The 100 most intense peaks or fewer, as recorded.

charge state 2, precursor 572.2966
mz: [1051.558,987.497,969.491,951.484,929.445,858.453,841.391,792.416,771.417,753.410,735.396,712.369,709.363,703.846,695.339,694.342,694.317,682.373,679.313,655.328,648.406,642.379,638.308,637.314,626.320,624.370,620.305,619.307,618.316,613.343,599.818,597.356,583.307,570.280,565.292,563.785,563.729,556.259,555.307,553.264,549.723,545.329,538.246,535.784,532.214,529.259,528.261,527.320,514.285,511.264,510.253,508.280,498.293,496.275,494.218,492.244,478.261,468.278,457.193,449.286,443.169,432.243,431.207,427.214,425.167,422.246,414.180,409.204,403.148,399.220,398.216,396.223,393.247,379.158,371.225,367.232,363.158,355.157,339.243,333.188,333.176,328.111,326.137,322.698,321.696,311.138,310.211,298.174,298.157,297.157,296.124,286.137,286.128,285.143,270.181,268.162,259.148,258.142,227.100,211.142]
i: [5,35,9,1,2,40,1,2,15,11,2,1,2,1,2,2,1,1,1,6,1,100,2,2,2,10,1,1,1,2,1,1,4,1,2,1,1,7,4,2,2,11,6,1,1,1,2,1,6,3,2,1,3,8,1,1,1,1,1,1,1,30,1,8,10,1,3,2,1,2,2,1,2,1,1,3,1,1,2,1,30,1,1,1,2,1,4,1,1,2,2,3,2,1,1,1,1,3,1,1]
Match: GVESEPLVGEK (confidence 0.99)
Modifications: none | Calculated mass: 1142.5819 Da | Precursor mass error: -2.9 ppm | Share of listed intensity explained: 70% | Bond coverage: 7 of 10 | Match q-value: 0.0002 | Residues whose order the peaks leave open: G1-V2, G9-K11
Identified fragments: 211.142 PL internal | 227.100 EP internal | 258.142 a_3 | 270.181 LVG internal | 286.137 b_3 | 310.211 PLV internal | 321.696 y_6^2+ | 333.176 y_3 | 355.157 b_4-18 | 367.232 PLVG internal | 399.220 LVGE internal | 427.214 SEPL internal | 432.243 y_4 | 496.275 PLVGE internal | 527.320 y_5-18 | 545.329 y_5 | 563.785 p-17^2+ | 624.370 y_6-18 | 642.379 y_6 | 694.342 b_7-18 | 695.339 b_7-18 13C | 753.410 y_7-18 | 771.417 y_7 | 858.453 y_8 | 969.491 y_9-18 | 987.497 y_9

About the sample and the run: Protein cleavage by trypsin. Acquisition was done on timsTOF Pro.